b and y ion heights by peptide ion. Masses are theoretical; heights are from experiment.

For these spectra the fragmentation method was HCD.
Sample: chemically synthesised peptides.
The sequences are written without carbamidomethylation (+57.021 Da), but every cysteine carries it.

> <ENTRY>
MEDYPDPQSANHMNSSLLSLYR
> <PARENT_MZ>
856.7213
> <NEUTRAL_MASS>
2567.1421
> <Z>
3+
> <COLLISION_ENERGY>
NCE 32
Ion m/z	RA	annotation
175.119	160	y1
261.090	410	b2
338.182	90	y2
376.117	859	b3
451.266	30	y3
538.298	120	y4
539.181	20	b4
651.382	80	y5
660.840	50	y11++
693.275	20	b12++
717.862	20	y12++
753.380	40	y13++
764.466	30	y6
796.896	130	y14++
851.499	60	y7
860.925	40	y15++
909.452	999	y16++
938.531	100	y8
966.965	100	y17++
1015.492	360	y18++
1052.573	260	y9
1097.023	70	y19++
1154.537	30	y20++
1183.614	220	y10
1320.673	150	y11
1434.716	120	y12
1505.753	50	y13
1592.785	90	y14
1817.896	20	y16
//

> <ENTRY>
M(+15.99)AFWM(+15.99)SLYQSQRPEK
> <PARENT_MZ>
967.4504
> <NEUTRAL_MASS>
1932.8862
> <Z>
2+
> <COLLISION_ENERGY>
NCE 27
Ion m/z	RA	annotation
147.113	440	y1
219.080	370	b2
366.148	779	b3
373.208	619	y3
699.263	270	b5
744.400	470	y6
784.880	450	y12++
858.414	500	y13++
872.458	460	y7
1035.522	829	y8
1062.442	260	b8
1148.606	350	y9
1235.638	999	y10
1382.673	210	y11
1568.753	440	y12
//

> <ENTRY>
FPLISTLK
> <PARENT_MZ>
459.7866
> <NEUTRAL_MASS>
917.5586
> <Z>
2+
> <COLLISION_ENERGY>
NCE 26
Ion m/z	RA	annotation
147.113	40	y1
245.128	100	b2
260.197	20	y2
337.726	10	y6++
358.213	40	b3
361.245	10	y3
386.252	999	y7++
448.277	80	y4
471.297	20	b4
561.361	140	y5
674.445	320	y6
771.497	220	y7
//

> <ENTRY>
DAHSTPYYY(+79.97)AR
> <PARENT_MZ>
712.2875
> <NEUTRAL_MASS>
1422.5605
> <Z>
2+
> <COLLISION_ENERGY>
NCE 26
Ion m/z	RA	annotation
175.119	70	y1
246.156	40	y2
324.130	629	b3
411.162	300	b4
512.210	250	b5
619.255	769	y9++
654.774	190	y10++
912.365	999	y6
1013.413	539	y7
1100.445	649	y8
1178.419	10	b9
//

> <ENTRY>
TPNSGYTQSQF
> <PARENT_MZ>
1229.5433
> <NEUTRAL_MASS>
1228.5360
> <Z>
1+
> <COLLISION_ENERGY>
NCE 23
Ion m/z	RA	annotation
457.204	80	b5
610.283	160	y5
620.267	470	b6
721.315	370	b7
773.346	180	y6
830.368	210	y7
849.374	749	b8
917.400	280	y8
936.406	529	b9
1031.443	729	y9
1064.464	999	b10
1128.496	170	y10
//

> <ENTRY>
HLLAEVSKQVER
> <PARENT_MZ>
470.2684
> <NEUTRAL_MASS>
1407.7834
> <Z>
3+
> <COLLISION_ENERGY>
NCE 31
Ion m/z	RA	annotation
175.119	270	y1
251.150	719	b2
266.148	20	y4++
282.661	20	b5++
304.162	100	y2
330.195	200	y5++
364.234	140	b3
373.711	230	y6++
375.711	30	b7++
403.230	390	y3
423.246	240	y7++
435.271	220	b4
439.758	10	b8++
487.767	140	y8++
503.788	40	b9++
523.285	390	y9++
531.289	999	y4
553.322	20	b10++
564.314	699	b5
579.828	849	y10++
636.370	460	y11++
659.383	370	y5
663.382	300	b6
746.416	629	y6
750.414	130	b7
845.484	160	y7
878.509	40	b8
974.527	110	y8
1045.564	150	y9
//

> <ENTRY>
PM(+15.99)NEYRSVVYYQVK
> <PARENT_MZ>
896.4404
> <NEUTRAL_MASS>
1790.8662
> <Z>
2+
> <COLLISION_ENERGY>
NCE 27
Ion m/z	RA	annotation
246.181	250	y2
537.303	250	y4
628.292	250	b10++
773.853	999	b12++
823.388	500	b13++
1092.514	250	b9
//

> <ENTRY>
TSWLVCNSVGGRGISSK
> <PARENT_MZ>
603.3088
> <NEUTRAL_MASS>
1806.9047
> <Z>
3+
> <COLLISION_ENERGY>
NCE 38
Ion m/z	RA	annotation
147.113	280	y1
161.092	450	y3++
189.087	230	b2
234.145	210	y2
321.177	260	y3
375.166	190	b3
381.217	50	y8++
430.751	20	y9++
474.267	80	y10++
488.250	50	b4
491.282	60	y5
531.289	160	y11++
587.319	10	b5
611.304	779	y12++
647.383	20	y6
660.838	470	y13++
704.405	140	y7
717.380	250	y14++
761.426	999	y8
810.420	20	y15++
860.495	410	y9
947.527	519	y10
1061.570	589	y11
1221.600	370	y12
1320.669	150	y13
//

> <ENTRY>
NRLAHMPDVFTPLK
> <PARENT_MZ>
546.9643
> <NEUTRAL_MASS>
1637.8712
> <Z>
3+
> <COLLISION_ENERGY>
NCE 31
Ion m/z	RA	annotation
147.113	170	y1
260.197	30	y2
271.151	10	b2
296.669	999	b5++
357.250	290	y3
362.190	210	b6++
384.235	20	b3
410.716	10	b7++
455.272	240	b4
458.297	90	y4
458.761	609	y8++
468.229	200	b8++
517.764	150	b9++
524.281	70	y9++
591.298	140	b10++
592.331	899	b5
605.366	100	y5
641.822	130	b11++
690.348	40	b12++
704.434	160	y6
723.372	470	b6
819.461	180	y7
916.514	769	y8
935.452	10	b8
1034.520	10	b9
1047.554	40	y9
1282.636	10	b11
//

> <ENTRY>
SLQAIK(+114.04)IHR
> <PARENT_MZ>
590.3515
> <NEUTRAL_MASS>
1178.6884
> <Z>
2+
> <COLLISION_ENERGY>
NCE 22
Ion m/z	RA	annotation
175.119	390	y1
201.123	240	b2
312.178	280	y2
329.182	320	b3
400.219	440	b4
425.262	270	y3
426.264	70	y6++
490.293	999	y7++
513.303	200	b5
546.835	110	y8++
667.400	799	y4
755.441	100	b6
780.484	420	y5
851.521	819	y6
868.525	130	b7
979.580	350	y7
1005.584	340	b8
//

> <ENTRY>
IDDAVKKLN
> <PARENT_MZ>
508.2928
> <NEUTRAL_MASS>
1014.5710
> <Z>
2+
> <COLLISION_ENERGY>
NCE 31
Ion m/z	RA	annotation
133.061	440	y1
229.118	400	b2
344.145	360	b3
374.240	270	y3
394.237	539	y7++
451.751	999	y8++
502.335	559	y4
601.403	280	y5
770.441	729	b7
787.467	420	y7
883.525	350	b8
902.494	669	y8
//